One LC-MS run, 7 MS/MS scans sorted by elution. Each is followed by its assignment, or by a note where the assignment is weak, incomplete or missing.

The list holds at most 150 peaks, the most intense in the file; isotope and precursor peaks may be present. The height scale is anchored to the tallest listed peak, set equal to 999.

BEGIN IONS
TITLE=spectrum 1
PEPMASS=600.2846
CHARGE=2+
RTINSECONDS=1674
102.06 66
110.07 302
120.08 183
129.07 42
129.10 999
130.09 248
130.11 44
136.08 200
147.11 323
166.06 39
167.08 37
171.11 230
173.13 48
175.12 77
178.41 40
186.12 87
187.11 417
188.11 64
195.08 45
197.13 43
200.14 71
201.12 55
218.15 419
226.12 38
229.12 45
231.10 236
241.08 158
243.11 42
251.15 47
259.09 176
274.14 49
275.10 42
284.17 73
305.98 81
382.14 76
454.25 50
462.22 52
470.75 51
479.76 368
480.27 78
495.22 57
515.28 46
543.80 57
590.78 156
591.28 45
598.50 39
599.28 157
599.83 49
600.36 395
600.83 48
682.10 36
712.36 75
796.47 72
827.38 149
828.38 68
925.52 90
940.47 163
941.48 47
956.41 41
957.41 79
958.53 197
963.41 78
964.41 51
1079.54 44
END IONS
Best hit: EELDLHEDAK picked at isotope +1 (confidence 0.50) / EEIDLHEDAK picked at isotope +1 (confidence 0.50)
The I/L forms fit the peaks equally well.
Fragment ions, taking the likeliest candidate: 102.06 is a1, 110.07 is imm. H, 129.10 is y1-H2O, 130.09 is y1-NH3, 130.11 is y1-H2O isotope, 147.11 is y1, 200.14 is y2-H2O, 201.12 is y2-NH3, 218.15 is y2, 231.10 is a2, 241.08 is b2-H2O, 259.09 is b2, 382.14 is int(HED), 462.22 is y4, 470.75 is y8++, 495.22 is int(DLHE), 590.78 is precursor-H2O++, 591.28 is precursor-H2O++ isotope, 712.36 is y6, 827.38 is y7, 828.38 is y7 isotope, 940.47 is y8, 941.48 is y8 isotope, 963.41 is b8-H2O, 964.41 is b8-H2O isotope

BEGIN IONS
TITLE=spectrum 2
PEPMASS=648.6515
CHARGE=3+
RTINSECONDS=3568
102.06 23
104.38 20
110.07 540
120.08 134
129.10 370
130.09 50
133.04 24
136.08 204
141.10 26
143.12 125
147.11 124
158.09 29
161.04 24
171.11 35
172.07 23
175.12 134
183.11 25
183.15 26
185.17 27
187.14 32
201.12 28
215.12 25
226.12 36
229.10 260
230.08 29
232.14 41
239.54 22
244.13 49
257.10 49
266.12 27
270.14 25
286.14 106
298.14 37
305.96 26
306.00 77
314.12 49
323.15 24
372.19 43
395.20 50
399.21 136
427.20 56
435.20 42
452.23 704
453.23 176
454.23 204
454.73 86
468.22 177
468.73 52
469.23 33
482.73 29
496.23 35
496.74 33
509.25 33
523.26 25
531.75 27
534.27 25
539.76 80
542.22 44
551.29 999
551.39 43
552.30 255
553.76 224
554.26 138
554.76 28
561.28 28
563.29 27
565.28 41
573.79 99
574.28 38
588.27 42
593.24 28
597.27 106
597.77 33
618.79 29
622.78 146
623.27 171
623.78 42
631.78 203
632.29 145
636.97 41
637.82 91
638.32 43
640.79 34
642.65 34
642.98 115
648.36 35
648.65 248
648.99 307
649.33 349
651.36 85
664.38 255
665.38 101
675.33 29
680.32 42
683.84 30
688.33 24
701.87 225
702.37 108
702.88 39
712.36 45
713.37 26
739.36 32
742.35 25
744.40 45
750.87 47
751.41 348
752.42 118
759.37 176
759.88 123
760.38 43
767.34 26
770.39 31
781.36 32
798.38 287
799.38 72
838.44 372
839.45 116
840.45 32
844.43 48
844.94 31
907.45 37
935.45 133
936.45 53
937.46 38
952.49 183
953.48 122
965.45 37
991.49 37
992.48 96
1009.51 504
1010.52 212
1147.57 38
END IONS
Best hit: C[+39.9949]LGLDKGAHGNSSIVGYGR (confidence 0.75)
Fragment ions: 110.07 is imm. H, 136.08 is imm. Y, 143.12 is int(LG-CO), 158.09 is y1-NH3, 171.11 is int(LG), 172.07 is int(GN), 175.12 is y1, 183.11 is int(SI-H2O), 201.12 is int(SI), 215.12 is y2-NH3, 229.10 is a2, 232.14 is y2, 244.13 is int(DK), 257.10 is b2, 266.12 is int(GAH), 286.14 is int(GLD), 314.12 is b3, 372.19 is int(DKGA), 395.20 is y3, 399.21 is a4, 427.20 is b4, 435.20 is y4-NH3, 452.23 is y4, 453.23 is y4 isotope, 468.22 is b9++, 468.73 is b9++ isotope, 469.23 is b9++ 2nd isotope, 534.27 is y5-NH3, 542.22 is b5, 551.29 is y5, 552.30 is y5 isotope, 553.76 is b11++, 554.26 is b11++ isotope, 554.76 is b11++ 2nd isotope, 563.29 is y17+++, 565.28 is y11-NH3++, 573.79 is y11++, 574.28 is y11++ isotope, 588.27 is b12-H2O++, 597.27 is b12++, 597.77 is b12++ isotope, 631.78 is b13-H2O++, 632.29 is b13-H2O++ isotope, 637.82 is y13++, 638.32 is y13++ isotope, 640.79 is b13++, 642.65 is precursor-H2O+++, 642.98 is precursor-NH3+++, 648.65 is precursor+++, 648.99 is precursor+++ isotope, 664.38 is y6, 665.38 is y6 isotope, 688.33 is b14-H2O++, 701.87 is y14++, 702.37 is y14++ isotope, 702.88 is y14++ 2nd isotope, 750.87 is y15-NH3++, 751.41 is y7, 752.42 is y7 isotope, 759.37 is y15++, 759.88 is y15++ isotope, 760.38 is y15++ 2nd isotope, 770.39 is a8, 781.36 is b8-NH3, 798.38 is b8, 799.38 is b8 isotope, 838.44 is y8, 839.45 is y8 isotope, 840.45 is y8 2nd isotope, 844.43 is y17++, 844.94 is y17++ isotope, 907.45 is a9, 935.45 is b9, 936.45 is b9 isotope, 937.46 is b9 2nd isotope, 952.49 is y9, 953.48 is y9 isotope, 991.49 is y10-H2O, 1009.51 is y10, 1010.52 is y10 isotope

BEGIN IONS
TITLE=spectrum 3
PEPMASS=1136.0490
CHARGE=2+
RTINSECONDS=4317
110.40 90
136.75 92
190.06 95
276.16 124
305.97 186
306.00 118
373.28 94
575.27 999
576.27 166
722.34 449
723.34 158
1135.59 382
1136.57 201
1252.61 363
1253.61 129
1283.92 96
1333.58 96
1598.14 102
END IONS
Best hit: ATITNM[+15.9949]GAELGATTSIFPSDEK picked at isotope +1 (confidence 0.60)
Fragment ions: 276.16 is y2, 575.27 is y5, 576.27 is y5 isotope, 722.34 is y6, 723.34 is y6 isotope, 1252.61 is y12, 1253.61 is y12 isotope

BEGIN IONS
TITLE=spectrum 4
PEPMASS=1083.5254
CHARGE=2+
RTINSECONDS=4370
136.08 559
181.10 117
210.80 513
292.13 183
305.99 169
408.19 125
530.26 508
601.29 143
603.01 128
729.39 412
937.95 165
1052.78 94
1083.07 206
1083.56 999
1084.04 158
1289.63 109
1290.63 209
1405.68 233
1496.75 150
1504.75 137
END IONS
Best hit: YQLGEAVDFAN[+0.9840]IDKAPEER (confidence 0.75)
Fragment ions: 136.08 is imm. Y, 292.13 is b2, 530.26 is y4, 601.29 is y5, 729.39 is y6, 937.95 is y17++, 1290.63 is y11, 1405.68 is y12, 1504.75 is y13

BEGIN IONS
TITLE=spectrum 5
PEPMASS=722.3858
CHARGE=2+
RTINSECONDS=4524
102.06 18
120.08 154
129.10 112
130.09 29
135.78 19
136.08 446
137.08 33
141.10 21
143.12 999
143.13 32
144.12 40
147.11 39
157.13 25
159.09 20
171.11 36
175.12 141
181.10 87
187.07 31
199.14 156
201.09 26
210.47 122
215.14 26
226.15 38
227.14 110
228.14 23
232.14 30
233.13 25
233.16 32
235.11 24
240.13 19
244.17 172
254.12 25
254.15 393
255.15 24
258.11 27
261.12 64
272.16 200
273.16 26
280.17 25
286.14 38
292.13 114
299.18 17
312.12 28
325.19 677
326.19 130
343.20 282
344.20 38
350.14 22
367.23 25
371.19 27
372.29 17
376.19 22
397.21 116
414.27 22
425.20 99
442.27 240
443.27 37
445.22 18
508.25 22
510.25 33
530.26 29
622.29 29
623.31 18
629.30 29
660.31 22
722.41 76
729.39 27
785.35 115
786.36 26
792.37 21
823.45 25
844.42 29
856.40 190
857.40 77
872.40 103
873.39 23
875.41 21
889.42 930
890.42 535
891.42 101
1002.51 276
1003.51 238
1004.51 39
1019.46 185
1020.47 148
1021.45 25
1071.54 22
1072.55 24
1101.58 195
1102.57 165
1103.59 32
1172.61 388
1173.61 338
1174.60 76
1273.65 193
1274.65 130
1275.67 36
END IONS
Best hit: [+57.0215]-ITAVIPYYGYAR (confidence 0.85)
Mods: carbamidomethylation on the N-terminus
Calculated monoisotopic mass: 1442.7558 Da
Error: +0.9 ppm
Explained intensity: 71%
From protein: Ribose-phosphate pyrophosphokinase (prs, Q181B3)
Fragment ions: 136.08 is imm. Y, 137.08 is imm. Y isotope, 143.12 is a1, 144.12 is a1 isotope, 171.11 is b1, 175.12 is y1, 233.13 is int(PY-CO), 235.11 is int(YA), 244.17 is a2, 254.15 is b2-H2O, 255.15 is b2-H2O isotope, 261.12 is int(PY), 272.16 is b2, 273.16 is b2 isotope, 292.13 is int(GYA), 325.19 is b3-H2O, 326.19 is b3-H2O isotope, 343.20 is b3, 344.20 is b3 isotope, 414.27 is a4, 442.27 is b4, 443.27 is b4 isotope, 445.22 is y7++, 629.30 is y5, 792.37 is y6, 872.40 is y7-NH3, 889.42 is y7, 890.42 is y7 isotope, 891.42 is y7 2nd isotope, 1002.51 is y8, 1003.51 is y8 isotope, 1004.51 is y8 2nd isotope, 1101.58 is y9, 1172.61 is y10, 1173.61 is y10 isotope, 1273.65 is y11, 1274.65 is y11 isotope

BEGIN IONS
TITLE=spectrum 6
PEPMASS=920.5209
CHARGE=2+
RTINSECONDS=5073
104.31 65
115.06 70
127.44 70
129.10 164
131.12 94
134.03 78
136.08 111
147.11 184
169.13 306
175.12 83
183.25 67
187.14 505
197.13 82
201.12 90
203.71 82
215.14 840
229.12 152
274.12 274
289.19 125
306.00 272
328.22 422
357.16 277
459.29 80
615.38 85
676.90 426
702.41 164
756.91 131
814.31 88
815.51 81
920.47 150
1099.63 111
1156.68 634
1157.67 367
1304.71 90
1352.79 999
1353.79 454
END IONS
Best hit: TILC[+57.0215]PVGGGGIISGVAVAAK (confidence 0.99)
Mods: carbamidomethylation on C4
Calculated monoisotopic mass: 1839.0288 Da
Error: -0.8 ppm
Explained intensity: 74%
From protein: L-threonine dehydratase catabolic TdcB (tdcB, Q182J9)
Fragment ions: 129.10 is y1-H2O, 147.11 is y1, 187.14 is a2, 197.13 is b2-H2O, 201.12 is y2-NH3, 215.14 is b2, 274.12 is int(LC[+57.0215]), 289.19 is y3, 328.22 is b3, 357.16 is int(C[+57.0215]PV), 459.29 is y5, 615.38 is y7, 676.90 is y16++, 702.41 is y8, 756.91 is y17++, 815.51 is y9, 1099.63 is y13, 1156.68 is y14, 1352.79 is y16, 1353.79 is y16 isotope

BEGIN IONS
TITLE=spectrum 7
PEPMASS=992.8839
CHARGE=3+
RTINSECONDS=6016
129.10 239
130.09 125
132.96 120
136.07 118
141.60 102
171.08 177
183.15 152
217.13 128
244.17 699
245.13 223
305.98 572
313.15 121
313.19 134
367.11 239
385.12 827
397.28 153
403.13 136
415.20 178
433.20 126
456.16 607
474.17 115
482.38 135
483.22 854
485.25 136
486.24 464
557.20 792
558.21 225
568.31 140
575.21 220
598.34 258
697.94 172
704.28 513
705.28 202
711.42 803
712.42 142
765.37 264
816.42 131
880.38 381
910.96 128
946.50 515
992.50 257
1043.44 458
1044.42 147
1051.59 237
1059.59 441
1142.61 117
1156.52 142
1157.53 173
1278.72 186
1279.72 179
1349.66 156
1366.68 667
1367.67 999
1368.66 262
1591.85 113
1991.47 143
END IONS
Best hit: YALHLIPSGVLNPNTVNIIGNGIVFDPK picked at isotope +1 (confidence 0.80) / YALHLIPSGVLNPN[+0.9840]TVNIIGNGIVFDPK (confidence 0.05)
Deamidation and a 13C precursor both add about 1 Da.
From protein: Adenylosuccinate synthetase (purA, Q181Q7)
Fragment ions, taking the likeliest candidate: 129.10 is y1-H2O, 130.09 is y1-NH3, 136.07 is imm. Y, 244.17 is y2, 313.15 is int(PNT), 485.25 is b4, 568.31 is int(PSGVLN), 598.34 is b5, 711.42 is b6, 712.42 is b6 isotope, 946.50 is y9, 1051.59 is b10, 1059.59 is y10, 1278.72 is b12, 1279.72 is b12 isotope

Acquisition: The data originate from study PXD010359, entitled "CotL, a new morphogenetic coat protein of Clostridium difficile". The sample is from Clostridioides difficile 630. Recorded for this sample: strain: 630; material: spores; extract: total spore proteins, urea 8 M. Enzyme used for proteolysis: trypsin. Acquisition details: instrument Q Exactive HF, fragmentation HCD.